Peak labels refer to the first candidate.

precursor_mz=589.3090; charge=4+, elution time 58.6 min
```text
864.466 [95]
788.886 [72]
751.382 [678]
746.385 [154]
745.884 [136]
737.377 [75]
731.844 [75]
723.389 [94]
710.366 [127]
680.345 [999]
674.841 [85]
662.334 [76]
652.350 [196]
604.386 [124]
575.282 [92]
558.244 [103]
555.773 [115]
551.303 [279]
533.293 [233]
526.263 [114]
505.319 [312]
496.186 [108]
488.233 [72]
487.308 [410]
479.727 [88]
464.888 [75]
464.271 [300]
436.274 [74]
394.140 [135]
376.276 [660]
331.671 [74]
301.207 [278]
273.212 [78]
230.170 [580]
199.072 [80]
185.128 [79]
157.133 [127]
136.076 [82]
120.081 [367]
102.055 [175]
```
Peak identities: -
Matches: no reliable match
Measured neutral mass: 2353.207 Da

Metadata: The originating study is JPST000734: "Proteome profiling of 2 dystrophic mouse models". Material from Mus musculus was analysed. Sample conditions: strain: C57BL/6 background; material: tibialis anterior muscle; health: mixed: healthy and Duchenne muscular dystrophy models; multiplexed genotypes: wild type, mdx, mdx52 (3 mice each); fraction: IEF fraction 53. The digest was prepared with trypsin. MS instrument: Q Exactive | fragmentation: HCD.